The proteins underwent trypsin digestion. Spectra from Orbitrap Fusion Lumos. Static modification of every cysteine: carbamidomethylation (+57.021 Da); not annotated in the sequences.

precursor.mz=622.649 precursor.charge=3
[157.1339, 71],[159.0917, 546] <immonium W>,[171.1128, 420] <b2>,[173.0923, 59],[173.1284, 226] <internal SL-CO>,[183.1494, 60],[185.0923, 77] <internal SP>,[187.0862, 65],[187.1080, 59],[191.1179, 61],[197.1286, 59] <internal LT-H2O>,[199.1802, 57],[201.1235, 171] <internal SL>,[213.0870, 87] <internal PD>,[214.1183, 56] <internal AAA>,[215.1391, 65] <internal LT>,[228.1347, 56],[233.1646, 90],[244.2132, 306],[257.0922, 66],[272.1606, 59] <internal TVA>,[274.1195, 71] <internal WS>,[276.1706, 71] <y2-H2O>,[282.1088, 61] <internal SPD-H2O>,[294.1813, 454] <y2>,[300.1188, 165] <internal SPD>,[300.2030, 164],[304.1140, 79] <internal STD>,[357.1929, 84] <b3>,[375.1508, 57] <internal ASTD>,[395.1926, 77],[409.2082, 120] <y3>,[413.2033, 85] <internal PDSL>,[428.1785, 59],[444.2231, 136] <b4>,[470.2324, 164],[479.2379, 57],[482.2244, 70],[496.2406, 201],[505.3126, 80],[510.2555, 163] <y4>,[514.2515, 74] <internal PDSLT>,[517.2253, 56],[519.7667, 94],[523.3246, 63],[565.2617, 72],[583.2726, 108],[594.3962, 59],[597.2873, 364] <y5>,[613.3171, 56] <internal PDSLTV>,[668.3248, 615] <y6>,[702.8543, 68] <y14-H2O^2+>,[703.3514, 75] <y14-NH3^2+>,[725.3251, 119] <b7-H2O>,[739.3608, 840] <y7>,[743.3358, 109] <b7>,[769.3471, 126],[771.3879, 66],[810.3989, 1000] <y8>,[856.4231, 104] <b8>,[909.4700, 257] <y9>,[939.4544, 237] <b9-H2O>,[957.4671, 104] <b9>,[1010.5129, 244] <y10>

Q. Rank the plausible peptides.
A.
1) VAWSPDSLTVAAASTDFK (confidence 99%)

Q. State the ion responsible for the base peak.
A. Assignment for m/z 810.3989: y8, i.e. the last 8 residues (AAASTDFK), charge 1+.

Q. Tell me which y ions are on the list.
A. y2, y3, y4, y5, y6, y7, y8, y9 and y10.

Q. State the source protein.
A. Actin-related protein 2/3 complex subunit (EHI_094120, C4LYJ9), residues 150 to 167; number of other genes with the same peptide: 1.